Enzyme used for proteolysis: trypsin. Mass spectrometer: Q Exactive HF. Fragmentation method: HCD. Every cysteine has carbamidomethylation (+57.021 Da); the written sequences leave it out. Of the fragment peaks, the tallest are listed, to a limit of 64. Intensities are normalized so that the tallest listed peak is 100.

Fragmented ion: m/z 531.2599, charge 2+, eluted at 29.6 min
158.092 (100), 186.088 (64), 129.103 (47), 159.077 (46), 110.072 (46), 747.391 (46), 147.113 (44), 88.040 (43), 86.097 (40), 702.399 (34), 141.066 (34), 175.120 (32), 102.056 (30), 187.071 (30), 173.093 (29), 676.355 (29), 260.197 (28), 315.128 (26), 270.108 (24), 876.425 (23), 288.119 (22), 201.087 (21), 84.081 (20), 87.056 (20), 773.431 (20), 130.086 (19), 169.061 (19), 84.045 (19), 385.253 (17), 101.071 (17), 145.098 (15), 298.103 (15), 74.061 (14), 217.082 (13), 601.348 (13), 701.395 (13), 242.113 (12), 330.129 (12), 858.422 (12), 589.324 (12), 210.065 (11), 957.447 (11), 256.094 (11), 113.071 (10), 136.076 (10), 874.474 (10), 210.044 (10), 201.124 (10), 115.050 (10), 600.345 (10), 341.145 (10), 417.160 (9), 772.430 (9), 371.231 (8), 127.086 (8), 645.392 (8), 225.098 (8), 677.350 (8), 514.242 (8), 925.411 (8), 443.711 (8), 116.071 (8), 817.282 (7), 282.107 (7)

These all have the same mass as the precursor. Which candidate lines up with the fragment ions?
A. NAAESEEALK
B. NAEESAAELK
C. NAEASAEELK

Answer C: NAEASAEELK.

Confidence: 99%
Fragment matches: 84.045 [imm(E-H2O)]; 84.081 [imm(K-NH3)]; 86.097 [imm(L/I)]; 87.056 [a1+]; 102.056 [imm(E)]; 129.103 [y1-H2O+]; 130.086 [y1-NH3+]; 147.113 [y1+]; 158.092 [a2+]; 169.061 [b2-NH3+]; 186.088 [b2+]; 260.197 [y2+]; 270.108 [EAS-H2O internal]; 288.119 [EAS internal]; 298.103 [b3-NH3+]; 315.128 [b3+]; 330.129 [AEE internal]; 371.231 [y3-H2O+]; 417.160 [SAEE internal]; 589.324 [y5+]; 676.355 [y6+]; 747.391 [y7+]; 858.422 [y8-H2O+]; 876.425 [y8+]